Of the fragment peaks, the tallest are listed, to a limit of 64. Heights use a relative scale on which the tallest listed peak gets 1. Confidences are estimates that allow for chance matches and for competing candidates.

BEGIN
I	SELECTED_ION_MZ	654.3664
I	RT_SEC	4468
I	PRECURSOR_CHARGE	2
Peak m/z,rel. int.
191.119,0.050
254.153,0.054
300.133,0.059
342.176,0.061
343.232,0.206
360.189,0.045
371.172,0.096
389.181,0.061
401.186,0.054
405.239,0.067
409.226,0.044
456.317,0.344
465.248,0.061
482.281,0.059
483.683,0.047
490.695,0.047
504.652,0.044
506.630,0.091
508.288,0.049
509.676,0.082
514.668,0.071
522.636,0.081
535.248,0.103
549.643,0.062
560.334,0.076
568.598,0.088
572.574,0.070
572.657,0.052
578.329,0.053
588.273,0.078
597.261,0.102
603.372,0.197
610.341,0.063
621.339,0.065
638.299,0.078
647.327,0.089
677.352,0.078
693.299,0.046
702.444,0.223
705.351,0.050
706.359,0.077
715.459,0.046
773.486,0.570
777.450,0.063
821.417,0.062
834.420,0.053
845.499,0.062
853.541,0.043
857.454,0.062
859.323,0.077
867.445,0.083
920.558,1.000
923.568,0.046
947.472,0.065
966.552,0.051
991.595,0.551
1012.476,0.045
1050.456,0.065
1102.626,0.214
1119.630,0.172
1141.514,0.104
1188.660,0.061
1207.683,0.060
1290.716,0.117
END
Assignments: [(343.232, "y3"), (456.317, "y4"), (465.248, "internal FAVF"), (535.248, "b5"), (560.334, "y10^2+"), (588.273, "b6-18"), (603.372, "y5"), (702.444, "y6"), (705.351, "b7"), (773.486, "y7"), (834.420, "b8-18"), (920.558, "y8"), (991.595, "y9"), (1102.626, "y10-17"), (1119.630, "y10"), (1188.660, "y11-18")]
Match: TSQAFAVFLPVK - 0.99
Formula: C63H98N14O16
Error: -7.9 ppm
Share of listed intensity explained: 56%
Neutral mass: 1306.718 Da
Order not fixed by the main ion series: T1-S2, P10-K12

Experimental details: Digestion of the proteins employed trypsin. The spectra were recorded on timsTOF Pro.